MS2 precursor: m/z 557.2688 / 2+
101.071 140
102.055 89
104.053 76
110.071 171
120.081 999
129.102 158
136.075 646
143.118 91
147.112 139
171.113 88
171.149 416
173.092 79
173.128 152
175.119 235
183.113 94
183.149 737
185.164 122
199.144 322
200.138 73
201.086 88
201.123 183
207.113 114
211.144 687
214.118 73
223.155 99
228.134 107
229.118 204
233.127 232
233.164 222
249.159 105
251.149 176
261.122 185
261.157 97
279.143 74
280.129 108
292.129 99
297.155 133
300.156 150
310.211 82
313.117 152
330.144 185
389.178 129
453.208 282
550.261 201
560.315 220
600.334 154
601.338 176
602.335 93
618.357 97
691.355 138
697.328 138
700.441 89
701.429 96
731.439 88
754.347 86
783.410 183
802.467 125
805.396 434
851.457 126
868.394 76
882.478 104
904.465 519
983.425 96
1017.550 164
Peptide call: HLSDPFGNNL (80%)
Annotation:
251.149  b2
453.208  b4
550.261  b5
697.328  b6
754.347  b7
868.394  b8
228.134  y2-H2O
229.118  y2-NH3
223.155  a2
110.071  immonium H
120.081  immonium F

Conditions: The sample comes from Arabidopsis thaliana. Recorded for this sample: material: anthers; time: flower stage 12-15; genotype: QQS overexpression (35S:QQS-GFP); extract: anti-GFP immunoprecipitation. Digestion protease: trypsin. Fragmentation: HCD; instrument: LTQ.